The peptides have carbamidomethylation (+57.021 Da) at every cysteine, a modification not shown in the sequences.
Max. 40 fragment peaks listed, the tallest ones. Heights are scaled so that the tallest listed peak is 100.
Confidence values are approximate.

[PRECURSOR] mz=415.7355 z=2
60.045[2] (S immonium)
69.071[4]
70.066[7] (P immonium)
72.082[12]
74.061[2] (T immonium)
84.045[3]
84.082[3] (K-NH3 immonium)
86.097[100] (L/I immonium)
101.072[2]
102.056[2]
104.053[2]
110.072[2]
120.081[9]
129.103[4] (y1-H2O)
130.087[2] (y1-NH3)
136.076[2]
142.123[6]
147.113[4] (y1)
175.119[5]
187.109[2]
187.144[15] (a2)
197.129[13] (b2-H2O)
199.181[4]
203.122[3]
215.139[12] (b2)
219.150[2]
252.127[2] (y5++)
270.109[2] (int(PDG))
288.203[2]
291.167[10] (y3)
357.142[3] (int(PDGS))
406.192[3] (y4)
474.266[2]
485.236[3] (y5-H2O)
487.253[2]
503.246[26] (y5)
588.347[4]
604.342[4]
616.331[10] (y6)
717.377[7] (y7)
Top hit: ITLPDGSK - almost certain
Mods: none; Monoisotopic mass: 829.4545 Da; Matched intensity: 76%; Cleavages seen: 6 of 7; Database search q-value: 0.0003; Neutral mass: 829.456 Da

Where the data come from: Proteins were digested with trypsin. The spectra were recorded with HCD fragmentation.